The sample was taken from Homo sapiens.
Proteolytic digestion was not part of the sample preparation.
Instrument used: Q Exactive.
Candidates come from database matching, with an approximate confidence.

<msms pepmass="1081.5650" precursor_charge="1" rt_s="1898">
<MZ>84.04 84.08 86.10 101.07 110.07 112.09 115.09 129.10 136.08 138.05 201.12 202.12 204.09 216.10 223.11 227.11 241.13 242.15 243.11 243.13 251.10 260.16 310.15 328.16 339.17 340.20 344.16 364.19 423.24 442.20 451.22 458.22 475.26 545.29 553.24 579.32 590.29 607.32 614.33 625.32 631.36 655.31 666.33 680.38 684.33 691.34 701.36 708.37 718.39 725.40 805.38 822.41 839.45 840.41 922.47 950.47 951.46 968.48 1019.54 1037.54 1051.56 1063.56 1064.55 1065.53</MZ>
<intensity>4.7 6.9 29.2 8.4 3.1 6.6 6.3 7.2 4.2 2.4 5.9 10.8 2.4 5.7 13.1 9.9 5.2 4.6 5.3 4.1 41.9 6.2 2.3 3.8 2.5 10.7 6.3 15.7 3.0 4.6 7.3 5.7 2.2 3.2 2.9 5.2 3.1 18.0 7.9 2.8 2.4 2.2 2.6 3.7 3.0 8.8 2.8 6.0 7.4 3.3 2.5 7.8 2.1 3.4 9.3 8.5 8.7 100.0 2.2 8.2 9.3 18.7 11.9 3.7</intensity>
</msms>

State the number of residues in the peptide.
The peptide has 9 residues.

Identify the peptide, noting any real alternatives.
#1 SYISRTNQL (99%)

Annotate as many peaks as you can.
251.10 = b2 | 86.10 = imm. L/I | 1063.56 = p-H2O | 607.32 = b5 | 364.19 = b3 | 223.11 = a2 | 1064.55 = p-NH3 | 922.47 = a8 | 691.34 = b6-NH3 | 950.47 = b8 | 101.07 = imm. Q | 614.33 = y5-NH3 | 822.41 = b7 | 718.39 = y6 | 451.22 = b4 | 112.09 = imm. R-NH3 | 344.16 = int. TNQ | 260.16 = y2 | 708.37 = b6 | 201.12 = int. IS | 458.22 = y4-NH3 | 216.10 = int. TN | 243.11 = int. NQ | 579.32 = a5 | 84.04 = imm. Q-NH3 | 242.15 = y2-H2O | 136.08 = imm. Y | 680.38 = a6 | 590.29 = b5-NH3 | 701.36 = y6-NH3 | 805.38 = b7-NH3 | 631.36 = y5 | 475.26 = y4

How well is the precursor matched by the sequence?
Compared with the calculated m/z (1081.5636), the error amounts to +1.2 ppm.

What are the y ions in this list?
y2, y4, y5 and y6.